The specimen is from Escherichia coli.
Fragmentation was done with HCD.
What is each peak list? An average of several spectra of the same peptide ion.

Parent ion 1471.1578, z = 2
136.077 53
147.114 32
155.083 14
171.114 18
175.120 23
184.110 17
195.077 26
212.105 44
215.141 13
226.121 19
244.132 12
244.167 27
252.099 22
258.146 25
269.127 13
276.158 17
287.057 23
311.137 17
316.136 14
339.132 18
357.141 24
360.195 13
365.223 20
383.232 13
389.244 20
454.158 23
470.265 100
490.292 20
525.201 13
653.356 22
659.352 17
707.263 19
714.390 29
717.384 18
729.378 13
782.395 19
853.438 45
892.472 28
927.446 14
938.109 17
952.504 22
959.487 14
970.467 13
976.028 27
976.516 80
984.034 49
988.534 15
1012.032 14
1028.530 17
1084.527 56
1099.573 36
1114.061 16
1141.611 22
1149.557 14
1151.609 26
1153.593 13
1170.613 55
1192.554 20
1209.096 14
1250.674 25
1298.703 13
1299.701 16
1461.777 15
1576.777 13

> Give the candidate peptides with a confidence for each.
#1 NPGSDASEPM(+15.99)SFEDYKAFVAEYTLEK (98%)

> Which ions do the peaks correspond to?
[(1170.613, "y10"), (136.077, "imm(Y)"), (853.438, "y7"), (212.105, "b2"), (1099.573, "y9"), (147.114, "y1"), (195.077, "b2-NH3"), (258.146, "y2-H2O"), (357.141, "int PGSD"), (454.158, "b5-NH3"), (952.504, "y8"), (252.099, "b3-NH3"), (653.356, "y5"), (490.292, "y4"), (389.244, "y3"), (782.395, "y6"), (339.132, "b4-NH3"), (184.110, "a2"), (276.158, "y2"), (1299.701, "y11+i"), (1461.777, "y12"), (525.201, "b6-NH3"), (1298.703, "y11"), (269.127, "b3"), (1153.593, "y10-NH3")]

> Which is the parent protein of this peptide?
Periplasmic nitrate reductase (napA, P33937), residues 315 to 340.